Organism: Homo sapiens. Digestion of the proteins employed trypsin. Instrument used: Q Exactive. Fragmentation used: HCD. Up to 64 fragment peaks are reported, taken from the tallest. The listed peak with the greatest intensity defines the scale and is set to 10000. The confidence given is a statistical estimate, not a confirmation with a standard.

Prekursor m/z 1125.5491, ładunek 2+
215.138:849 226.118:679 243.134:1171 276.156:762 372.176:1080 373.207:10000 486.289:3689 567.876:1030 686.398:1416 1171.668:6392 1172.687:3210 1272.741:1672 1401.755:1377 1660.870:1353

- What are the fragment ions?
  y2 +EK 276.156
y3 +P 373.207
y4 +L 486.289
y6 +TV 686.398
y10 1171.668
y11 +T 1272.741
y12 +E 1401.755
y15 +DGS 1660.870
b2 +IE 243.134
b3 +E 372.176
a2 215.138
internal PQ 226.118

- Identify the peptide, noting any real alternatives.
  IEEAM[+15.9949]DGSETPQLFTVLPEK 99%

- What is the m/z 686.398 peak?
  The peak at m/z 686.398 belongs to y6, i.e. the last 6 residues (TVLPEK), charge 1+.

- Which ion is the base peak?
  The peak at m/z 373.207 comes from y3, that is, the last 3 residues (PEK), charge 1+.

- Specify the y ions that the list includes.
  y2, y3, y4, y6, y10, y11, y12 and y15.